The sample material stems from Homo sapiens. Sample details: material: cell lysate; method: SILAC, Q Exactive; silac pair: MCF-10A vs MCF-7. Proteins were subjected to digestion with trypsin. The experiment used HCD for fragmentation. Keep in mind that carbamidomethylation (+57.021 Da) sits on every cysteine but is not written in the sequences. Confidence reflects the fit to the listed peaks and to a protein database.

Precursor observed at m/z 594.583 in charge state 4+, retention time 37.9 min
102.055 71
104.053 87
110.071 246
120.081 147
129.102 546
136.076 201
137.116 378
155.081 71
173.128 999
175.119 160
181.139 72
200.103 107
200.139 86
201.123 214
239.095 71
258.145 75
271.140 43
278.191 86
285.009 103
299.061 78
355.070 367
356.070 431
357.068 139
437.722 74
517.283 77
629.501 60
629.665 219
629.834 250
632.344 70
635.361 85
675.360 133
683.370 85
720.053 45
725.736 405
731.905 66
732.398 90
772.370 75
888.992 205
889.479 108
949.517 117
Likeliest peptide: SIGAAAKSQVISNAKNTVQGFKR
Posterior probability: 0.90
Chemical formula: C102H175N33O32
Theoretical neutral mass: 2374.3081 Da
Share of listed intensity explained: 40%
Organism: Homo sapiens
Matched peaks: 175.119 y1; 635.361 y5; 949.517 y8; 675.360 y12 2+; 731.905 y13 2+; 888.992 y16 2+; 725.736 y21 3+; 201.123 b2; 258.145 b3; 173.128 a2; 200.103 int(GAA); 271.140 int(GAAA); 120.081 F immonium